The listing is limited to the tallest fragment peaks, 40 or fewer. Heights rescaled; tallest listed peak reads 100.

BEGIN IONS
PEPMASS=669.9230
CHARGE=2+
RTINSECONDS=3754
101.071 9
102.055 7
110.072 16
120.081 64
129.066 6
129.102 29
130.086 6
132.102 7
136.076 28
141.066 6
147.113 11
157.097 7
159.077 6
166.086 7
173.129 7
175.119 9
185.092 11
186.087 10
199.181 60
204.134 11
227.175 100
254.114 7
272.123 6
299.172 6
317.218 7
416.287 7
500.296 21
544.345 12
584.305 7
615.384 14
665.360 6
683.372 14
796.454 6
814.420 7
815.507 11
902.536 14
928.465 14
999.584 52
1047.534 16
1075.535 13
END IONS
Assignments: 101.071 = internal-AG-CO, 129.066 = internal-AG, 129.102 = y1-H2O, 130.086 = y1-NH3, 147.113 = y1, 157.097 = internal-PS-CO, 185.092 = internal-PS, 199.181 = a2, 204.134 = y2, 227.175 = b2, 254.114 = internal-PSS-H2O, 272.123 = internal-PSS, 299.172 = internal-AGAV, 317.218 = y3, 416.287 = y4, 500.296 = y11²⁺, 544.345 = y6, 615.384 = y7, 902.536 = y10, 999.584 = y11
Proposed peptides: {"ILIPSSIAGAVIGK": "99%"}
Formula: C62H111N15O17; Calculated mass: 1337.8282 Da; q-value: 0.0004; Precursor neutral mass: 1337.831 Da

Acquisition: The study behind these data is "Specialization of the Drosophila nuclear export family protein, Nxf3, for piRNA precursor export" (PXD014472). The sample comes from Drosophila melanogaster. Proteolytic enzyme: trypsin. Mass spectrometer: Q Exactive HF. Fragmentation method: HCD.